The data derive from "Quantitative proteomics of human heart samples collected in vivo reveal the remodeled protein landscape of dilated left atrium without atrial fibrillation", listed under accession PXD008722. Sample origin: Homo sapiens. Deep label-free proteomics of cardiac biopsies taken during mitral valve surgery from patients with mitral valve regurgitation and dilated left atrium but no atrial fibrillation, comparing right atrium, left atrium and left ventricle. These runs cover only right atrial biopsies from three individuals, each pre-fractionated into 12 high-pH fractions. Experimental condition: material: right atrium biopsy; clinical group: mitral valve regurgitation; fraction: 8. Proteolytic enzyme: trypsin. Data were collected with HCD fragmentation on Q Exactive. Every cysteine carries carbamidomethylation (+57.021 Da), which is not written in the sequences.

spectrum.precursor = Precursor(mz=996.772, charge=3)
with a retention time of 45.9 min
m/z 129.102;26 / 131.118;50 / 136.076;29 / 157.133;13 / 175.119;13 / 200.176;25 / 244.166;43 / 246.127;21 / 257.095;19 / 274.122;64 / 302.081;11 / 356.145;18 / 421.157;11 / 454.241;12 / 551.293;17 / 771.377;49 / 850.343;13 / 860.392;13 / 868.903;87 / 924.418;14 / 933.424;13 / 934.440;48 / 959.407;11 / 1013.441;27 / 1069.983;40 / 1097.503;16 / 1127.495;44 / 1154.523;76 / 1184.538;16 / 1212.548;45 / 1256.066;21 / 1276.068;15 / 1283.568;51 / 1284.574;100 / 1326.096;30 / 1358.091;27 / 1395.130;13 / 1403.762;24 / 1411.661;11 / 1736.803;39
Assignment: LCM[Oxidation]GSGLN[Deamidated]LCEPNNKEGYYGYTGAFR, probability 99%
Modified residues: oxidation on M3 and deamidation on N8 | Share of listed intensity explained: 78% | Bond coverage: 17 of 25 | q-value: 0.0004 | Taxon: Homo sapiens | Residues the ladder does not order: L1-C2, G6-L7, P12-N14, G20-Y21, T22-F25
Assignments: 175.119 = y1 | 551.293 = y5 | 771.377 = y7 | 934.440 = y8 | 1097.503 = y9 | 1154.523 = y10 | 1283.568 = y11 | 1411.661 = y12 | 1736.803 = y15 | 868.903 = y15(2+) | 933.424 = y16(2+) | 1013.441 = y17(2+) | 1069.983 = y18(2+) | 1127.495 = y19(2+) | 1212.548 = y21(2+) | 1256.066 = y22(2+) | 1284.574 = y23(2+) | 1358.091 = y24(2+) | 274.122 = b2 | 421.157 = b3 | 850.343 = b8 | 860.392 = y15-NH3(2+) | 924.418 = y16-H2O(2+) | 1276.068 = y23-NH3(2+) | 1326.096 = y24-CH4SO(2+) | 246.127 = a2 | 454.241 = internal PNNK | 136.076 = imm(Y)